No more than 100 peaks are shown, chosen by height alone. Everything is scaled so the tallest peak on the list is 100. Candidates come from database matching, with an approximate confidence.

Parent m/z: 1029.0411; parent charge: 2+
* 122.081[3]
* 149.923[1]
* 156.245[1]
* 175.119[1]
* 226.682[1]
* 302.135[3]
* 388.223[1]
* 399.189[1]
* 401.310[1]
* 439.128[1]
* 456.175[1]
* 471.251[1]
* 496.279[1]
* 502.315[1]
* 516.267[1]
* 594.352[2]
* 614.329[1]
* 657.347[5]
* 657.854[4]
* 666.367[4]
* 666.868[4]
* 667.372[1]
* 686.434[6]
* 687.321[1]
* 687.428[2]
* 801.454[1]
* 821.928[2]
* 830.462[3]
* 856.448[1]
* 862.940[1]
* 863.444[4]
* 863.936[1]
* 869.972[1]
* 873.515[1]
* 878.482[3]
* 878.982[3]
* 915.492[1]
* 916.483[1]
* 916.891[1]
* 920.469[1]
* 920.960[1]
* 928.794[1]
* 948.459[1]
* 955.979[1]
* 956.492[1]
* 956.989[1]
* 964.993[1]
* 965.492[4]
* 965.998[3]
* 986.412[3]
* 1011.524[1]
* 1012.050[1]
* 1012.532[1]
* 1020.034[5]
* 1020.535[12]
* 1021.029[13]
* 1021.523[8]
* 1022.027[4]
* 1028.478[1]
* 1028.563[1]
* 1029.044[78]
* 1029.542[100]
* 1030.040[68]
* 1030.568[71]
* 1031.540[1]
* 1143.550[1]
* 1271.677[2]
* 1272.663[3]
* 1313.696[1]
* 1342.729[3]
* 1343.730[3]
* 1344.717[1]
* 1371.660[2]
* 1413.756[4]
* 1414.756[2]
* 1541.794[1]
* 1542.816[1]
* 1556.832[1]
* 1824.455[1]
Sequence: VSDLTQAANKNNDALRQAK
Reliability: 0.99
Elemental formula: C84H145N29O31; Calculated mass: 2056.0661 Da; Precursor mass error: +0.7 ppm; Bonds covered: 13 of 18; Source protein: Desmin (DES, P17661); Protein positions: 300-318; Residues whose order the peaks leave open: V1-D3, N9-N11, A14-L15
Fragment annotation:
302.135 → b3
502.315 → y4
516.267 → b5
686.434 → y6
801.454 → y7
821.928 → y15^2
856.448 → b16^2
869.972 → y16-NH3^2
878.482 → y16^2
878.982 → y16^2+i
915.492 → y8
920.469 → b17^2
955.979 → b18^2
1011.524 → b10-NH3
1012.532 → y9-NH3
1020.034 → parent-H2O^2
1020.535 → parent-NH3^2
1021.029 → parent-NH3^2+i
1021.523 → parent-NH3^2+2i
1022.027 → parent-NH3^2+3i
1029.044 → parent^2
1029.542 → parent^2+i
1030.040 → parent^2+2i
1271.677 → y11
1342.729 → y12
1343.730 → y12+i
1371.660 → b13
1413.756 → y13
1414.756 → y13+i
1541.794 → y14

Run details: The sample analysed here came from Homo sapiens. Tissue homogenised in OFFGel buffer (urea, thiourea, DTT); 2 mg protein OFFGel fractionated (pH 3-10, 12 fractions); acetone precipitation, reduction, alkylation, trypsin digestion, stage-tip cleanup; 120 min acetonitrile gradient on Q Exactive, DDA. The sample: run type: fraction series; material: ureter tissue; clinical group: healthy; extract: whole tissue protein extract, OFFGel isoelectric focusing prefractionation, tryptic digest; method: Q Exactive, 120 min reversed-phase gradient, DDA; fraction: OFFGel fraction 3. Protein digestion was performed with trypsin. MS2 fragmentation method: HCD.